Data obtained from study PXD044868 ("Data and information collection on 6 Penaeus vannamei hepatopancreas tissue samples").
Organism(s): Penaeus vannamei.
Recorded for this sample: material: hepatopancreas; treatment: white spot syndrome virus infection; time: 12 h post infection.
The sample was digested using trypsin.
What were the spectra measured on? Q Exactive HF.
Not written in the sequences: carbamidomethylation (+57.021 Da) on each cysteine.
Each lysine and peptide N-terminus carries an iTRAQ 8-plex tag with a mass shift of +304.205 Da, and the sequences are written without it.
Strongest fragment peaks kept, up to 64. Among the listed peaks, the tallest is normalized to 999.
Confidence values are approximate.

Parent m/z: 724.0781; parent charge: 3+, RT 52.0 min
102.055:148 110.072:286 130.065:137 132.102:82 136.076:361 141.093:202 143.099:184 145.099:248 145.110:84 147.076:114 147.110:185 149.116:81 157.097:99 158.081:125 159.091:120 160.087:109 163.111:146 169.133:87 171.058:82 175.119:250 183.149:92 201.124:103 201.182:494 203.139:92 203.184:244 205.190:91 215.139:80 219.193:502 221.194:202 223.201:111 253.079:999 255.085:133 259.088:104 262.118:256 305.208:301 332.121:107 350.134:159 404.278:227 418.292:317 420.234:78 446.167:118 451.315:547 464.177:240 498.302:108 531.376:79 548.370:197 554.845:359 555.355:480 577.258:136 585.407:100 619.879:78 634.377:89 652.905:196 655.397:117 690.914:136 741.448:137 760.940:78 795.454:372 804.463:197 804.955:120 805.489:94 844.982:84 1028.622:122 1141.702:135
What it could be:
1) EKELPVSESVFNAL | 0.85
Error: -0.8 ppm
Matched intensity: 14%
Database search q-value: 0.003
Protein: Leucine-rich PPR motif-containing protein, mitochondrial (C7M84_015486, A0A423SQJ1)
Taxon: Penaeus vannamei
Precursor neutral mass: 2169.212 Da
Peptide ends: one end was not made by the enzyme
Peaks accounted for: 102.055 is immonium E, 132.102 is y1, 203.139 is y2, 498.302 is b3^2, 554.845 is b4^2, 652.905 is b6^2, 760.940 is b8^2, 795.454 is b9-H2O^2, 804.463 is b9^2, 844.982 is b10-H2O^2